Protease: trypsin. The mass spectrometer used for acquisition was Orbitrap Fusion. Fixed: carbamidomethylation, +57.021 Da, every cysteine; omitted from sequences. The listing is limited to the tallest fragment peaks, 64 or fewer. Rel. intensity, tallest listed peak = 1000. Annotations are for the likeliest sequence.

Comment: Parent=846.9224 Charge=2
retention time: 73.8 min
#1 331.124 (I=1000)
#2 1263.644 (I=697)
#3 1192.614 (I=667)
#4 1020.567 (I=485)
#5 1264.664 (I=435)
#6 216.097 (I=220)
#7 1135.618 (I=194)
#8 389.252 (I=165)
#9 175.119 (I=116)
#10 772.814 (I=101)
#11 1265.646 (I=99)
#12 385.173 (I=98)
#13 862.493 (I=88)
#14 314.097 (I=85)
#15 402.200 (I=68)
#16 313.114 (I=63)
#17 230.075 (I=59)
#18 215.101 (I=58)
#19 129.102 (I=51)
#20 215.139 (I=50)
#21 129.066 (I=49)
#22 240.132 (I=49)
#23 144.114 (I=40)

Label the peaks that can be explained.
  175.119 y1
  389.252 y3
  862.493 y8
  1020.567 y10
  1192.614 y12
  1263.644 y13
  216.097 b2
  331.124 b3
  313.114 b3-18
  314.097 b3-17
  129.066 internal-AG
  215.101 internal-DV
  215.139 internal-LT
  230.075 internal-ND

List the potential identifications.
TNDVAGDGTTTATVLTR - very high, 99%

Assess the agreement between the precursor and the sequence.
We calculate m/z 846.9236, so the error is -1.4 ppm.